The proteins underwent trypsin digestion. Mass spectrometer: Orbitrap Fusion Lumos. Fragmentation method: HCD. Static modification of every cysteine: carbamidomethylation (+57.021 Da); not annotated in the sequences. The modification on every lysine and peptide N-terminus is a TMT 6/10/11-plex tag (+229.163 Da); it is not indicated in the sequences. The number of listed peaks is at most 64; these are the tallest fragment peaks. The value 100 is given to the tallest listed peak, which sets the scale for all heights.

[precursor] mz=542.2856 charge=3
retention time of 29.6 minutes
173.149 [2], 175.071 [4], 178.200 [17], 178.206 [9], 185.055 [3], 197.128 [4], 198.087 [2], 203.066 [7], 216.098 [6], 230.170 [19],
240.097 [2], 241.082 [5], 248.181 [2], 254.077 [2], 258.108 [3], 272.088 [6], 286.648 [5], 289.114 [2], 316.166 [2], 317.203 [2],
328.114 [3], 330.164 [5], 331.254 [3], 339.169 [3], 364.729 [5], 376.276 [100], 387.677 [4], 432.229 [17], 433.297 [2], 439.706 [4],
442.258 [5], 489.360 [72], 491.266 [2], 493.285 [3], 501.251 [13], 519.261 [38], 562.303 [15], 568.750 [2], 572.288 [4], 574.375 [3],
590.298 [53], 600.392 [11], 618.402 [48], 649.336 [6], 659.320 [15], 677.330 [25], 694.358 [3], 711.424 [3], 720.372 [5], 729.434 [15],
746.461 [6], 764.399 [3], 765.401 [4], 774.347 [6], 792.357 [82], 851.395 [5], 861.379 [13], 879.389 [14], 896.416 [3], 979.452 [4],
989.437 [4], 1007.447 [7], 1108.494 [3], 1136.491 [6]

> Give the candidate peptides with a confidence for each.
SDSASDSQEIK, probability 99%

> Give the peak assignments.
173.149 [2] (unknown), 175.071 [4] (int DS-CO), 178.200 [17] (unknown), 178.206 [9] (unknown), 185.055 [3] (int DS-H2O), 197.128 [4] (unknown), 198.087 [2] (int SQ-H2O), 203.066 [7] (int DS), 216.098 [6] (int SQ), 230.170 [19] (whole tag),
240.097 [2] (int QE-H2O), 241.082 [5] (unknown), 248.181 [2] (unknown), 254.077 [2] (unknown), 258.108 [3] (int QE), 272.088 [6] (unknown), 286.648 [5] (unknown), 289.114 [2] (unknown), 316.166 [2] (unknown), 317.203 [2] (b1),
328.114 [3] (unknown), 330.164 [5] (unknown), 331.254 [3] (unknown), 339.169 [3] (unknown), 364.729 [5] (y4-H2O^2+), 376.276 [100] (y1), 387.677 [4] (unknown), 432.229 [17] (b2), 433.297 [2] (unknown), 439.706 [4] (unknown),
442.258 [5] (unknown), 489.360 [72] (y2), 491.266 [2] (a3), 493.285 [3] (unknown), 501.251 [13] (b3-H2O), 519.261 [38] (b3), 562.303 [15] (a4), 568.750 [2] (unknown), 572.288 [4] (b4-H2O), 574.375 [3] (unknown),
590.298 [53] (b4), 600.392 [11] (y3-H2O), 618.402 [48] (y3), 649.336 [6] (a5), 659.320 [15] (b5-H2O), 677.330 [25] (b5), 694.358 [3] (unknown), 711.424 [3] (unknown), 720.372 [5] (unknown), 729.434 [15] (y4-NH3),
746.461 [6] (y4), 764.399 [3] (unknown), 765.401 [4] (unknown), 774.347 [6] (b6-H2O), 792.357 [82] (b6), 851.395 [5] (a7), 861.379 [13] (b7-H2O), 879.389 [14] (b7), 896.416 [3] (unknown), 979.452 [4] (a8),
989.437 [4] (b8-H2O), 1007.447 [7] (b8), 1108.494 [3] (a9), 1136.491 [6] (b9)

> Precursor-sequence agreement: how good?
The expected m/z is 542.2859, making the error -0.5 ppm.

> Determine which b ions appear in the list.
b1, b2, b3, b4, b5, b6, b7, b8 and b9.

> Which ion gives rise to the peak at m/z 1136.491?
You are looking at b9 at m/z 1136.491, which corresponds to the first 9 residues (SDSASDSQE), charge 1+.

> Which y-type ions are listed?
y1, y2, y3 and y4.